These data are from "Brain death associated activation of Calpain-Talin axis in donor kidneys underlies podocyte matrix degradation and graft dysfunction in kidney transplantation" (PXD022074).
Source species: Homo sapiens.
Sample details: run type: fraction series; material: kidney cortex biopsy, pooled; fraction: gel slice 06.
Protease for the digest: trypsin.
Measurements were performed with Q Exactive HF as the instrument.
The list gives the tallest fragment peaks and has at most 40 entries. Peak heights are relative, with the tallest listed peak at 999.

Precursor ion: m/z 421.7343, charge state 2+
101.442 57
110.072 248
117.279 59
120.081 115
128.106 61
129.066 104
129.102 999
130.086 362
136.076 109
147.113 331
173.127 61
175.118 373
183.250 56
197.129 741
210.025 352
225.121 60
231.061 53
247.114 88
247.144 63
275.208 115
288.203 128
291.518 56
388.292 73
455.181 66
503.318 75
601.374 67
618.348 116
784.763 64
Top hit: [-17.0265]-QIDDLKK [0.99]
Modifications: cyclisation to pyroglutamate on the N-terminus
Error: -0.6 ppm
Explained intensity: 58%
Bonds covered: 5 of 6
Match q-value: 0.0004
Protein: Ataxin-2 (ATXN2, Q99700)
Protein's organism: Homo sapiens
Observed mass: 841.454 Da
Order not shown by the fragments: Q1-I2
Fragment ions: 147.113: y(1), 275.208: y(2), 388.292: y(3), 503.318: y(4), 618.348: y(5), 225.121: b(2), 455.181: b(4), 129.102: y(1)-H2O, 130.086: y(1)-NH3, 197.129: a(2)